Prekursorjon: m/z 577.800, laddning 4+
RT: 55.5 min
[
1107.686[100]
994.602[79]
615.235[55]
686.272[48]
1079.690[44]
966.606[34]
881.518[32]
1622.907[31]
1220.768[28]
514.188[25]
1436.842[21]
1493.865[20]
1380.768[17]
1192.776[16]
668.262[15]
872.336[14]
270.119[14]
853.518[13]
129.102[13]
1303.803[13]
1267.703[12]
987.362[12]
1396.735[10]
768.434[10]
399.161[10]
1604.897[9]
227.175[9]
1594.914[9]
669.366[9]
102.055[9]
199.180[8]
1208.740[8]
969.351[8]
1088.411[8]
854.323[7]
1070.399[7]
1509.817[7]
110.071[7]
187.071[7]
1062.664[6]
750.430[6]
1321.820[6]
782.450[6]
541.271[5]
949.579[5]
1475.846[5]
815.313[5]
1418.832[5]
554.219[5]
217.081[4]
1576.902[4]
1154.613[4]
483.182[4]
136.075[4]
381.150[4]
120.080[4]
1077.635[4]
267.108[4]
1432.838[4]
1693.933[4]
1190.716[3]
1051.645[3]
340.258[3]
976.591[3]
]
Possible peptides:
1. RPDATKVLIIITDGEATDEHN (prob. 0.99)
Elemental formula: C98H162N28O36
Monoisotopic mass: 2307.1707 Da
Matched intensity: 87%
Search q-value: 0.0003
Source protein: Integrin alpha-L (ITGAL, P61625)
Order taken from the database: R1-T5, H20-N21
Annotation:
102.06: immonium E
110.07: immonium H
187.07: DA internal
199.18: LI-CO internal
217.08: TD internal
227.18: LI internal
267.11: EH internal
270.12: y2
340.26: LII internal
381.15: y3-H2O
399.16: y3
483.18: TDEH internal
514.19: y4
541.27: b5
615.24: y5
668.26: y6-H2O
669.37: b6
686.27: y6
750.43: b7-H2O
768.43: b7
815.31: y7
853.52: a8
854.32: y8-H2O
872.34: y8
881.52: b8
966.61: a9
969.35: y9-H2O
976.59: b9-H2O
987.36: y9
994.60: b9
1070.40: y10-H2O
1079.69: a10
1088.41: y10
1107.69: b10
1192.78: a11
1220.77: b11
1303.80: b12-H2O
1321.82: b12
1418.83: b13-H2O
1436.84: b13
1475.85: b14-H2O
1493.87: b14
1594.91: a15
1604.90: b15-H2O
1622.91: b15
1693.93: b16

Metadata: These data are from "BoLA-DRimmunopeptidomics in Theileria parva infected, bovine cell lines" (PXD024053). Source species: Bos taurus. The peptides were analyzed without enzymatic digestion.